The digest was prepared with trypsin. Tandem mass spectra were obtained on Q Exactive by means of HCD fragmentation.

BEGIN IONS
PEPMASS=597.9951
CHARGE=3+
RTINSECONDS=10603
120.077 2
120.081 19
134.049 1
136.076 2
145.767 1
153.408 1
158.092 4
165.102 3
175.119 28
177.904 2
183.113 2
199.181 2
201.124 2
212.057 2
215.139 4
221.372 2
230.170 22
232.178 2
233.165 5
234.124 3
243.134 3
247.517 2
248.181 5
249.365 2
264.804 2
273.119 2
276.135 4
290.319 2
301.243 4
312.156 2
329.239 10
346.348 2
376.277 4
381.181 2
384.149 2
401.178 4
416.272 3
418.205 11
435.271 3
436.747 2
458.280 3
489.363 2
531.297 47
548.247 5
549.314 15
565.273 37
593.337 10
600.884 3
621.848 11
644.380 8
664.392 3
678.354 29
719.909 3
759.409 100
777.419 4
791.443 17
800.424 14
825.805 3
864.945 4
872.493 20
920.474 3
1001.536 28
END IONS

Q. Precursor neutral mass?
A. 1790.963 Da, where the mass equals 3 times (m/z − 1.00728).

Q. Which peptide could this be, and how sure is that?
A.
1) (tmt)-VSDLDLELLFQDR (very high, 99%)

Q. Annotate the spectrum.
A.
ion	m/z
immonium F	120.081
y1-NH3	158.092
y1	175.119
int(LE-CO)	215.139
cleaved tag	230.170
int(LE)	243.134
y2-NH3	273.119
int(FQ)	276.135
a1	301.243
b1	329.239
y3-NH3	401.178
b2	416.272
y3	418.205
b3	531.297
y4-NH3	548.247
y4	565.273
b4	644.380
y5	678.354
b5	759.409
y6	791.443
b6	872.493
b7	1001.536

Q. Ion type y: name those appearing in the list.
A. y1, y3, y4, y5 and y6.

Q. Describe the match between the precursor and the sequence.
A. The theoretical value, m/z 597.9945, yields a relative error of +1.0 ppm.

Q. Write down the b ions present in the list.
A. b1, b2, b3, b4, b5, b6 and b7.